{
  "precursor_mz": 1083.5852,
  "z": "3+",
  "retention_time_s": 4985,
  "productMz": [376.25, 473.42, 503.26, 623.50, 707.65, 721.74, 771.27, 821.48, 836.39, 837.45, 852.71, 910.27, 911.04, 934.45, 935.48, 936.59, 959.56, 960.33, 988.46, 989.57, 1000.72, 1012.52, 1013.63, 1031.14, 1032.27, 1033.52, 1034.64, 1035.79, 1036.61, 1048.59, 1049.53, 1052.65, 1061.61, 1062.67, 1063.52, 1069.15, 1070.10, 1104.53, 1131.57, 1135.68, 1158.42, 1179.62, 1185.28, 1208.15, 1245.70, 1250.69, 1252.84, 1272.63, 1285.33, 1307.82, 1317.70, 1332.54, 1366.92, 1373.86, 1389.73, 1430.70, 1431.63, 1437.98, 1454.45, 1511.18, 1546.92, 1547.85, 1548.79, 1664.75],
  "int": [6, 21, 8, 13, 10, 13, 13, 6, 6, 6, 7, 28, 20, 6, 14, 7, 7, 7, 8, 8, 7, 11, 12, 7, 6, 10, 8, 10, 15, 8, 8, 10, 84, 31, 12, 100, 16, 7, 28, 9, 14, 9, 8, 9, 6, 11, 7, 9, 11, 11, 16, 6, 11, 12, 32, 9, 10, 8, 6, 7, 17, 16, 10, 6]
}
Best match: (+229.16)-IESELSK(+229.16)PVVYDVC(+125.05)DNQEIQK(+229.16) (highly likely)
Modified residues: a TMT 6/10/11-plex tag on the N-terminus, a TMT 6/10/11-plex tag on K7, N-ethylmaleimide on C14 and a TMT 6/10/11-plex tag on K21 | Molecular formula: C135[13C]12H237N30[15N]3O46S | Monoisotopic mass: 3247.7255 Da | Mass error: +2.6 ppm | Matched intensity: 17% | From protein: Nesprin-2 (Syne2, Q6ZWQ0) | Species: Mus musculus | Stretches of unproven order: I1-K7, P8-V9, C14-D15, N16-Q20
Ion assignments: 376.25 -> y1; 623.50 -> b7++; 721.74 -> b9++; 771.27 -> b10++; 852.71 -> b11++; 910.27 -> b12++; 959.56 -> b13++; 988.46 -> y6; 1131.57 -> b15++; 1245.70 -> b7; 1307.82 -> b18-H2O++; 1430.70 -> y9

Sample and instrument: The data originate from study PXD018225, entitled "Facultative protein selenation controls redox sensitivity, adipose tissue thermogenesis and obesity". Sample species: Mus musculus. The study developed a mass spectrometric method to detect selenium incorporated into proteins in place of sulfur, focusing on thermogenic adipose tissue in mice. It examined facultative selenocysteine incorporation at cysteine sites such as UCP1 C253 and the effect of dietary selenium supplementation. Digestion enzyme: trypsin. Spectra were acquired by CID fragmentation; the instrument was LTQ Orbitrap Velos. Fragment m/z values are accurate only to about 0.5.